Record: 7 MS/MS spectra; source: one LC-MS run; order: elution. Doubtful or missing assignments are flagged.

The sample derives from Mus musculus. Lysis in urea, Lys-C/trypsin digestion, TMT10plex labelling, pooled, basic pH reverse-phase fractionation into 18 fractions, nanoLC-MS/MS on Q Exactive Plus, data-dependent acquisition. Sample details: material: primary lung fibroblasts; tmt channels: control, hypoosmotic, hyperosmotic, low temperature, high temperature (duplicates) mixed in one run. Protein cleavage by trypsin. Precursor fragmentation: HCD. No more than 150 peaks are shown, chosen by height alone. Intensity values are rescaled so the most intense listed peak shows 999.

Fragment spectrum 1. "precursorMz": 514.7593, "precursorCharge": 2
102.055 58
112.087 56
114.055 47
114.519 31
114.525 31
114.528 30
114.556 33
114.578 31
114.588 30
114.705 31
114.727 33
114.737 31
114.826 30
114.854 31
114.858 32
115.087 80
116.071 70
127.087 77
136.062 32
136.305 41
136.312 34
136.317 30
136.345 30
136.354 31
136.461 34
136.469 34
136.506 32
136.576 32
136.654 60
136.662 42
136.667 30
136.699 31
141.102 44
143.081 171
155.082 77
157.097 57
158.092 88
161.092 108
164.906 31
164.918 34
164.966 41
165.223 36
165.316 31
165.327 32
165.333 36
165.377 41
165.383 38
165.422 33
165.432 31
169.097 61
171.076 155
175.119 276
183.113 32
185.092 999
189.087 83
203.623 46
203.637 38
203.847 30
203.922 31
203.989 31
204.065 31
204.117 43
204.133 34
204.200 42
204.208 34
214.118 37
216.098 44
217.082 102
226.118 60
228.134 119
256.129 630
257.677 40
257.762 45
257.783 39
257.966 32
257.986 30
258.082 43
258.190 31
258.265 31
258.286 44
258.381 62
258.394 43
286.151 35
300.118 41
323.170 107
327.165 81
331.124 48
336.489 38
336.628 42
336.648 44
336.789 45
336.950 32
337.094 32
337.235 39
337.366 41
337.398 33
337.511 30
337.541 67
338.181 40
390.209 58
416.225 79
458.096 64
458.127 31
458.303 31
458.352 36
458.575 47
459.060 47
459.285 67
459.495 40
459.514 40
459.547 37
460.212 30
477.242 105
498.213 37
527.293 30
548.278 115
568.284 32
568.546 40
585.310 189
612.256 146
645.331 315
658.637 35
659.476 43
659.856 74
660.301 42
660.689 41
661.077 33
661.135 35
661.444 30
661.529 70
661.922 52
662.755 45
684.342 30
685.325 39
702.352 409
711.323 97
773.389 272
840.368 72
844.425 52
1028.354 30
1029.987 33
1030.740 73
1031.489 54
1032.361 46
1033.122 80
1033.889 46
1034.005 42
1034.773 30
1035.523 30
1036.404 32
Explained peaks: no ion series assigned
Rank 1: no reliable match

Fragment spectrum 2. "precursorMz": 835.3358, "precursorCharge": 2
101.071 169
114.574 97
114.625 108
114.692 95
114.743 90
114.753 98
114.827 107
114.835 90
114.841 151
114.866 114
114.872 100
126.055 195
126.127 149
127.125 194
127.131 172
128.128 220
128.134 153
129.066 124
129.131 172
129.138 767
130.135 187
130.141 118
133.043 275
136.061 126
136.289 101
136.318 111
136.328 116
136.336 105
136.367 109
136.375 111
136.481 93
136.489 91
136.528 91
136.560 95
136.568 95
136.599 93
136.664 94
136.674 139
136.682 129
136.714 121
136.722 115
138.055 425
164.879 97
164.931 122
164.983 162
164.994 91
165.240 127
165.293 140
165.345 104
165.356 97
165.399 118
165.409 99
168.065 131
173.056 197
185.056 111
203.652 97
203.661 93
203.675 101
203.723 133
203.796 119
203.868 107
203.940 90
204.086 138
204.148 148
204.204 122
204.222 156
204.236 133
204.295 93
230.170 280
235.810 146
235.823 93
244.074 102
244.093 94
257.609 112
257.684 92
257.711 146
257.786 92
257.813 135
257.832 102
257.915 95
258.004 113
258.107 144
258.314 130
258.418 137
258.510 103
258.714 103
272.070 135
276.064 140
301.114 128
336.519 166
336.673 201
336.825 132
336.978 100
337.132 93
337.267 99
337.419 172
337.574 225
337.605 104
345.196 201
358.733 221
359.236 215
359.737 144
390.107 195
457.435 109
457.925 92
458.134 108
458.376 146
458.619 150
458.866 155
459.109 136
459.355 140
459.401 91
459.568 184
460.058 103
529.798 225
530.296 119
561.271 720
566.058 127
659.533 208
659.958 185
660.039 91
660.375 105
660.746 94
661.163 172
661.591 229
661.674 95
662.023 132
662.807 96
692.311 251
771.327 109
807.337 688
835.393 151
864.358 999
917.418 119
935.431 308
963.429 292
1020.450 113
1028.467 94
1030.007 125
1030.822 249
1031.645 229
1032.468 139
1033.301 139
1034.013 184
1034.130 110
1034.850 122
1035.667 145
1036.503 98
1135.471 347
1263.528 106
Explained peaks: no ion series assigned
Rank 1: no confident match

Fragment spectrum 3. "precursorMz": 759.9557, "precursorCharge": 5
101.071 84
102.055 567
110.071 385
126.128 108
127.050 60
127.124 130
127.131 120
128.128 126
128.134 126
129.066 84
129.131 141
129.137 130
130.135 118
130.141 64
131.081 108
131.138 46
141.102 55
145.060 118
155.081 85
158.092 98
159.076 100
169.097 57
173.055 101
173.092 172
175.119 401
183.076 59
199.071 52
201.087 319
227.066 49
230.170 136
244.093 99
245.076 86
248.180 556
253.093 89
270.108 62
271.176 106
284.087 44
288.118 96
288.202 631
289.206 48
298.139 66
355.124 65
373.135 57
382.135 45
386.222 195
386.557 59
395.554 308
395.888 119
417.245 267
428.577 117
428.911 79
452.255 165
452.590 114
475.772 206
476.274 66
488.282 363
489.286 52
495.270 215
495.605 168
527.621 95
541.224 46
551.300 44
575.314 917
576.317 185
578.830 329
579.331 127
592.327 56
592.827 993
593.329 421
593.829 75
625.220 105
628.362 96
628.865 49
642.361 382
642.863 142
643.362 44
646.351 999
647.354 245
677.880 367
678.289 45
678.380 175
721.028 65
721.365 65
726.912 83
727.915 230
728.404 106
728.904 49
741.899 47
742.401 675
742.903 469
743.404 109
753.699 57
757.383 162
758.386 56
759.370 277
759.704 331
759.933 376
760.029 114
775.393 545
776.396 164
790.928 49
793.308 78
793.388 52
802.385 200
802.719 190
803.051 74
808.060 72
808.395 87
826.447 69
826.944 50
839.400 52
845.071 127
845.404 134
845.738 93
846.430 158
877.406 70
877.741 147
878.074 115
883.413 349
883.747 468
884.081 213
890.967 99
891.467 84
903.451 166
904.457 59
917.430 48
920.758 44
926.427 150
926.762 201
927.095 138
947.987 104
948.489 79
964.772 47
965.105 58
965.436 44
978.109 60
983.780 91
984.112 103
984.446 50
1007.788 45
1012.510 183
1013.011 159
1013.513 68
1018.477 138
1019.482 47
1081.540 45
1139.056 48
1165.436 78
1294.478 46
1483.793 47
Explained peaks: no ion series assigned
Rank 1: no reliable match

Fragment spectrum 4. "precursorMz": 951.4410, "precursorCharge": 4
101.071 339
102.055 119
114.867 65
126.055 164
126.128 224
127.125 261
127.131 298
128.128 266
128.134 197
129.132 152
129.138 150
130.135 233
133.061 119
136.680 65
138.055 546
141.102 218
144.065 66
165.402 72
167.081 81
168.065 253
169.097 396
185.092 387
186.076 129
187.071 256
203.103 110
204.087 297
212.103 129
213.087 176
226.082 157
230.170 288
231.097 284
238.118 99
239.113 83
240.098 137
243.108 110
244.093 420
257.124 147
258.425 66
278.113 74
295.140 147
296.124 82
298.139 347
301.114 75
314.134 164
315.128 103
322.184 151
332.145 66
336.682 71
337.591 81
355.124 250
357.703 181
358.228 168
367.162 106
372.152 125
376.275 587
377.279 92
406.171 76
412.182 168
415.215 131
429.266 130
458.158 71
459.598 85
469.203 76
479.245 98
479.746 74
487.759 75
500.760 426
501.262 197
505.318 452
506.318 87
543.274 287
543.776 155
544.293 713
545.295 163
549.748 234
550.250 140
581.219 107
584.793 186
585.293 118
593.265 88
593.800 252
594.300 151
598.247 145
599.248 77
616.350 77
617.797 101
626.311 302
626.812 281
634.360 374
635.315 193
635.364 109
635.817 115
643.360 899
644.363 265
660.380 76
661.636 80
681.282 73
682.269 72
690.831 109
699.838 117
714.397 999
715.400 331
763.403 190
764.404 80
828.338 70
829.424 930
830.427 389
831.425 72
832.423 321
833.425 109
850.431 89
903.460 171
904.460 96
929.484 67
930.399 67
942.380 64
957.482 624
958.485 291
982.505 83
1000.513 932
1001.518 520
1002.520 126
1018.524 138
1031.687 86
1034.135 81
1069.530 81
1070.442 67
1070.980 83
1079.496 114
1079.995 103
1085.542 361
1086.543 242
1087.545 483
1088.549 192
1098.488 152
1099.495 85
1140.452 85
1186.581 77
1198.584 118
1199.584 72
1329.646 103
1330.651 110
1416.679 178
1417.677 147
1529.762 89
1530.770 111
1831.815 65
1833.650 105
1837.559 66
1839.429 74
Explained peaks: no ion series assigned
Rank 1: no peptide assigned

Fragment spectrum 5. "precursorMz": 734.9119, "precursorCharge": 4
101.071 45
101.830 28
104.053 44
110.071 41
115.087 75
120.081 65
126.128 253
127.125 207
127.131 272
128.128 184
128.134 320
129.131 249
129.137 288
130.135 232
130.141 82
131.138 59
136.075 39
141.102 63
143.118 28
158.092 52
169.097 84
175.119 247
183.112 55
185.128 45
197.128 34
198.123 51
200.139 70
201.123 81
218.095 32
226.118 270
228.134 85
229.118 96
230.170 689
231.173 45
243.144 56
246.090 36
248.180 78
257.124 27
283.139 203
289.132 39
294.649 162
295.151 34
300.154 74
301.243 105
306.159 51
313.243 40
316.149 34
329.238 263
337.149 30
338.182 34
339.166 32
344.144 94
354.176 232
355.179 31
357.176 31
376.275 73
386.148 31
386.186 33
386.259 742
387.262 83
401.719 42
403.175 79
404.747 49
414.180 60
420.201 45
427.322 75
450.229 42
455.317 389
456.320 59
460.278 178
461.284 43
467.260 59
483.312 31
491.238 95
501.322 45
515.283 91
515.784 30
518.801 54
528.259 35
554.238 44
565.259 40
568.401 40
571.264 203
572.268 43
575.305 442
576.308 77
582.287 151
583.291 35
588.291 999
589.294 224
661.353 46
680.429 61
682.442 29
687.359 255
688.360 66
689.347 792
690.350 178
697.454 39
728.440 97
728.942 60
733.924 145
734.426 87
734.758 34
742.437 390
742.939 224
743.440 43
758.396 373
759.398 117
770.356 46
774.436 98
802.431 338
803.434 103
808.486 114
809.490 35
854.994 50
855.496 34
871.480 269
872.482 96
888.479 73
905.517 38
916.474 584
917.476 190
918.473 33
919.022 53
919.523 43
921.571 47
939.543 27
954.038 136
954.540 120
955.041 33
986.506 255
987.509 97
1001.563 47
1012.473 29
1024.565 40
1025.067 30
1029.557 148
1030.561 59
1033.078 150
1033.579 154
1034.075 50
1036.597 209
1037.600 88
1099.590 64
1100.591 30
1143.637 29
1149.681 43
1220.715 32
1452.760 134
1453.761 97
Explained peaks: no ion series assigned
Rank 1: not identified

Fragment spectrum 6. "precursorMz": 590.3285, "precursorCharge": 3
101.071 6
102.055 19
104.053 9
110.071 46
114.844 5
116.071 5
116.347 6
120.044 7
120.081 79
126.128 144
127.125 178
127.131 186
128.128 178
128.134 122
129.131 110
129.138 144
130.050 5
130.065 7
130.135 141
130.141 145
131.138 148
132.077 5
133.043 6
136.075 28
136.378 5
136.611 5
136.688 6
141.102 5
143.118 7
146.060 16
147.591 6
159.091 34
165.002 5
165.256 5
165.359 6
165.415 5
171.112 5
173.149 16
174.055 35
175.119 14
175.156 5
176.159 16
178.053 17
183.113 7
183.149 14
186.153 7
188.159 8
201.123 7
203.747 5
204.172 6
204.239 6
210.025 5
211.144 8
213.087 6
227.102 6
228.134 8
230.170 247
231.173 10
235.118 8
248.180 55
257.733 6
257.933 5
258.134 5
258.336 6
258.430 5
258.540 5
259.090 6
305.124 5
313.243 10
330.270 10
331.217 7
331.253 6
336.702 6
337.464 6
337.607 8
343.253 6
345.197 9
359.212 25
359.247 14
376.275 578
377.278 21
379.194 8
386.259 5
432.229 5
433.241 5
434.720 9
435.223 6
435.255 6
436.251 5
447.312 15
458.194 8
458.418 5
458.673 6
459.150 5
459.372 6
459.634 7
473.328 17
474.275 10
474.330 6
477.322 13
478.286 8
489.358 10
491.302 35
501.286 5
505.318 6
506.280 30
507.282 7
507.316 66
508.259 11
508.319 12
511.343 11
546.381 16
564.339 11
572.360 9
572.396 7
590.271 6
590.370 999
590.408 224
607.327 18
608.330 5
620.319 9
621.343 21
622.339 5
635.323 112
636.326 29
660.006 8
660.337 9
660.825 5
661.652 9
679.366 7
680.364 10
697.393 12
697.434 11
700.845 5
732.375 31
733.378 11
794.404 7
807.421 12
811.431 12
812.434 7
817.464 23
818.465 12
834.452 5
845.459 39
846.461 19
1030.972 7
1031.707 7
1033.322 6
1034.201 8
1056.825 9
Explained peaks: imm(M) 104.05, tag reporter 126.13, tag reporter 127.13, tag reporter 127.13, tag reporter 128.13, tag reporter 128.13, tag reporter 129.13, tag reporter 129.14, tag reporter 130.14, tag reporter 130.14, tag reporter 131.14, imm(Y) 136.08, imm(W) 159.09, cleaved tag 230.17, cleaved tag iso1 231.17, b1+ 345.20, y1-NH3+ 359.25, y1+ 376.28, y1+ iso1 377.28, y2+ 507.32, b2+ 508.26, y2+ iso1 508.32, y3+ 564.34, b3+ 621.34, y4+ 679.37, b4+ 807.42
Rank 1: (tmt)-DYLWLGLDGMK(tmt) 85%
Intensity explained: 50%
Order not fixed by the main ion series: L5-L7

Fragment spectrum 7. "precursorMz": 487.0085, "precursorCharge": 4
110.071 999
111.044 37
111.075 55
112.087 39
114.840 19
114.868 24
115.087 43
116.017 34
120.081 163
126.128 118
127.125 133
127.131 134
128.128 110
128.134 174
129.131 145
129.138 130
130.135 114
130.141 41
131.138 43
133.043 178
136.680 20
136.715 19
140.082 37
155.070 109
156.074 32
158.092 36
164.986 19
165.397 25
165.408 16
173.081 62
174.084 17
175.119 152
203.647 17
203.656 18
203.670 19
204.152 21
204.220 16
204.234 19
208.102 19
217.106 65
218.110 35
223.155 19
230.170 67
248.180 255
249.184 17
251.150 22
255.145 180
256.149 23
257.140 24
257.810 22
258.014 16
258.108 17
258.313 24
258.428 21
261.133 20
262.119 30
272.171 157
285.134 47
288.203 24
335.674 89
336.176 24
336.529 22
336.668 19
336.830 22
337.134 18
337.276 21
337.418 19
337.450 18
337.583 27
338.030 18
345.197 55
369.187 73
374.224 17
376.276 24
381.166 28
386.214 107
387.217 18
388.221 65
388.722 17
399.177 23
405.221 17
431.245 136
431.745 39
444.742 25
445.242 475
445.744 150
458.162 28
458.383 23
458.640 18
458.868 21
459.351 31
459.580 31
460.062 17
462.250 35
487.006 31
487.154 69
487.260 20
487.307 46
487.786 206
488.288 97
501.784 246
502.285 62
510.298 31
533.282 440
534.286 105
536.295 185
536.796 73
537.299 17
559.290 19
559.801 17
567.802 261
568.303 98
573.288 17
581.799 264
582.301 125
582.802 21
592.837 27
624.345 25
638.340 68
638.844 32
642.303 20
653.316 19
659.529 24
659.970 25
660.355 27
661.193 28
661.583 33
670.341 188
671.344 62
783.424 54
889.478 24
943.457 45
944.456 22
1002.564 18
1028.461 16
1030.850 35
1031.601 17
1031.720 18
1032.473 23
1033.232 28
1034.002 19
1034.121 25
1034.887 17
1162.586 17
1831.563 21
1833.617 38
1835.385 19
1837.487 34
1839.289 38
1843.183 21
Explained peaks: no ion series assigned
Rank 1: no reliable match